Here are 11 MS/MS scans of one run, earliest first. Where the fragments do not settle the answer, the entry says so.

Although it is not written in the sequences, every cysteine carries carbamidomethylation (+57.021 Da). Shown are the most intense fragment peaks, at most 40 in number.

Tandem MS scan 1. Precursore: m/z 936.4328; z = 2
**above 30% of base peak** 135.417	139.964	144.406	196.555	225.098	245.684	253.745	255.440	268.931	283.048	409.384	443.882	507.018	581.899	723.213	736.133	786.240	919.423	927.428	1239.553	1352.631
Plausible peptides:
1. HSSHALTSDMSIEETAR	60%
2. another sequence or form	40%
Explained peaks:
  225.10 b2
  919.42 y8-NH3
  927.43 p-H2O^2+
  1239.55 y11
  1352.63 y12

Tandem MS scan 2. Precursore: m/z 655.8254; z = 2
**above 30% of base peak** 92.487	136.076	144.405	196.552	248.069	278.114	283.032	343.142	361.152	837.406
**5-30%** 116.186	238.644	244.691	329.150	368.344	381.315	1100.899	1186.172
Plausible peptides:
1. CSLIFANQTEK	90%
Monoisotopic mass: 1309.6336 Da
Intensity explained: 36%
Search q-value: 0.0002
Protein's organism: Sparus aurata
Explained peaks:
  248.07 b2
  343.14 b3-H2O
  361.15 b3
  837.41 y7

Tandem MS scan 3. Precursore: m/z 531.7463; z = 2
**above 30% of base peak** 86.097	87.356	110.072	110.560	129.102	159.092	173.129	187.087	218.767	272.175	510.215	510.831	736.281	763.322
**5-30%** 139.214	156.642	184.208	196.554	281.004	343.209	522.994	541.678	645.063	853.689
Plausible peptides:
1. WICEMAPR	90%
Monoisotopic mass: 1061.4787 Da
Intensity explained: 33%
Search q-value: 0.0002
Protein's organism: Sparus aurata
Explained peaks:
  86.10 immonium L/I
  159.09 immonium W
  272.18 y2
  343.21 y3
  763.32 y6

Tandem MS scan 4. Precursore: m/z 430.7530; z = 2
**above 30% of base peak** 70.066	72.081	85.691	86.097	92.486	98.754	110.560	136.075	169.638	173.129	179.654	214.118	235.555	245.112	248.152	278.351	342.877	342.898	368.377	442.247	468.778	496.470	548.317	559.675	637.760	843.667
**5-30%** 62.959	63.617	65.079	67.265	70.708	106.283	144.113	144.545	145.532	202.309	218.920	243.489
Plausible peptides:
1. VNVPYLR	90%
Monoisotopic mass: 859.4916 Da
Intensity explained: 29%
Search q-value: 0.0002
Protein's organism: Sparus aurata
Explained peaks:
  70.07 immonium P
  72.08 immonium V
  86.10 immonium L/I
  136.08 immonium Y
  214.12 b2
  548.32 y4

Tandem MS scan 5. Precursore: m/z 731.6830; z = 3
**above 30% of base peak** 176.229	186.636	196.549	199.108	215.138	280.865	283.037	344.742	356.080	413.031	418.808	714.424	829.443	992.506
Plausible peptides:
1. LTTDAGHNNNYYDLAQNLR	60%
2. another sequence or form	40%
Explained peaks:
  215.14 b2
  714.42 y6
  829.44 y7
  992.51 y8

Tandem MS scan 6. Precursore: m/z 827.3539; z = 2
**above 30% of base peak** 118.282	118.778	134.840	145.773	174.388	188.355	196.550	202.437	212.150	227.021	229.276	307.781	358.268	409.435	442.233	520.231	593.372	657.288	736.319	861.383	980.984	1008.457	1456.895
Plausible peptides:
1. QAMEWFGFHGGACR	90%
Monoisotopic mass: 1652.6977 Da
Intensity explained: 26%
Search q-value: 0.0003
Protein's organism: Sparus aurata
Explained peaks:
  520.23 y5
  657.29 y6
  861.38 y8
  1008.46 y9

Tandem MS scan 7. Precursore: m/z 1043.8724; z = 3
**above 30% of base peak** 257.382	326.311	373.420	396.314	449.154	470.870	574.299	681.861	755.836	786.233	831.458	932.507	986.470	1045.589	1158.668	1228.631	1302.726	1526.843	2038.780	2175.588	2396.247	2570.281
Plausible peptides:
1. KGTNAESGQLDTAGQQQLGSILTSQQEVLK	60%
2. another sequence or form	40%
Explained peaks:
  831.46 y7
  932.51 y8
  986.47 b20^2+
  1045.59 y9
  1158.67 y10
  1302.73 y12
  1526.84 y14-NH3

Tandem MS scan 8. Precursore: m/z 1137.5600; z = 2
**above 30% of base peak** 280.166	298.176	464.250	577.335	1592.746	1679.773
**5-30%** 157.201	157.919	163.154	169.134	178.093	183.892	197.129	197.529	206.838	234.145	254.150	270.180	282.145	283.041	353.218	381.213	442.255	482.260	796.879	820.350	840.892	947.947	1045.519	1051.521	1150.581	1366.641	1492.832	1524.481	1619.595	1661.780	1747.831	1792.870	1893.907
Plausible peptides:
1. [+42.0106]-AAPVTISPEEEEELREAFSK	90%
Monoisotopic mass: 2273.1063 Da
Intensity explained: 77%
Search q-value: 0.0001
Protein's organism: Sparus aurata
Explained peaks:
  169.13 int(PV-CO)
  197.13 int(PV)
  234.15 y2
  254.15 a3
  280.17 int(PVT-H2O)
  282.15 b3
  298.18 int(PVT)
  353.22 a4
  381.21 b4
  464.25 b5-H2O
  482.26 b5
  577.34 b6-H2O
  796.88 y13^2+
  1045.52 y18^2+
  1366.64 y11
  1592.75 y13
  1661.78 y14-H2O
  1679.77 y14
  1792.87 y15
  1893.91 b17

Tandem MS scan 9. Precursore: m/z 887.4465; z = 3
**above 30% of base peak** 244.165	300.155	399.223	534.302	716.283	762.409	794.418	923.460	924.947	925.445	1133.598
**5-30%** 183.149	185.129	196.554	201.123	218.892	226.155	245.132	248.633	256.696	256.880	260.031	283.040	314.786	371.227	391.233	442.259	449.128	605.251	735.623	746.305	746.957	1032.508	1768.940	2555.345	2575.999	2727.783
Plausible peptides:
1. AVEVVNSLPGLCCQPLEGGAFAFPK	90%
Monoisotopic mass: 2659.3138 Da
Intensity explained: 52%
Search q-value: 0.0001
Protein's organism: Sparus aurata
Explained peaks:
  226.16 y2-H2O
  244.17 y2
  300.16 b3
  371.23 a4
  391.23 y3
  399.22 b4
  449.13 int(CCQ)
  716.28 int(PGLCCQ)
  794.42 y8
  923.46 y9
  924.95 y17^2+
  925.45 y17^2+ iso1
  1133.60 y11

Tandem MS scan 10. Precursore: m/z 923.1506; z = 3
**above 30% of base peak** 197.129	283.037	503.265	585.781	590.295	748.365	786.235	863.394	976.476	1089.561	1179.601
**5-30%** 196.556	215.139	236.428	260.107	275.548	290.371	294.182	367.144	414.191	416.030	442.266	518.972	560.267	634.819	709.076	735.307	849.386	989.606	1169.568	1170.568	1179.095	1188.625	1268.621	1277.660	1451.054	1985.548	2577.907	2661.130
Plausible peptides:
1. LTPVPEEGREVLMQVLLDSASPMQK	90%
Monoisotopic mass: 2766.4296 Da
Intensity explained: 49%
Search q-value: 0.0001
Explained peaks:
  197.13 b2-H2O
  215.14 b2
  260.11 int(MQ)
  294.18 b3-H2O
  503.27 y4
  590.30 y5
  748.37 y7
  863.39 y8
  976.48 y9
  1089.56 y10
  1179.10 y21^2+
  1179.60 y21^2+ iso1
  1188.63 y11

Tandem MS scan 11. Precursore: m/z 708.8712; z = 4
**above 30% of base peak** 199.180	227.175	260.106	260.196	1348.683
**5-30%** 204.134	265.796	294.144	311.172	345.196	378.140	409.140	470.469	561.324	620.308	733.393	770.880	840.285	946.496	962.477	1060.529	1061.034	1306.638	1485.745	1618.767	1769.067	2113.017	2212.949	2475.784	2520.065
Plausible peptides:
1. ILMAGINPVIGHMHPEIFEIMNDIK	90%
Monoisotopic mass: 2831.4536 Da
Intensity explained: 60%
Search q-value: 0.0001
Protein's organism: Sparus aurata
Explained peaks:
  199.18 a2
  227.18 b2
  260.11 int(MAG)
  260.20 y2
  311.17 int(NPV)
  620.31 y5
  733.39 y6
  962.48 y16^2+
  1060.53 y18^2+
  1061.03 y18^2+ iso1
  1348.68 y11
  1485.75 y12

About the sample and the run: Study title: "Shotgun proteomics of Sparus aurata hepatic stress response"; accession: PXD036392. Source species: Sparus aurata. Conditions of this sample: material: liver; trial: net handling; time: 45 days. The proteins had been digested by trypsin. Instrument: Q Exactive.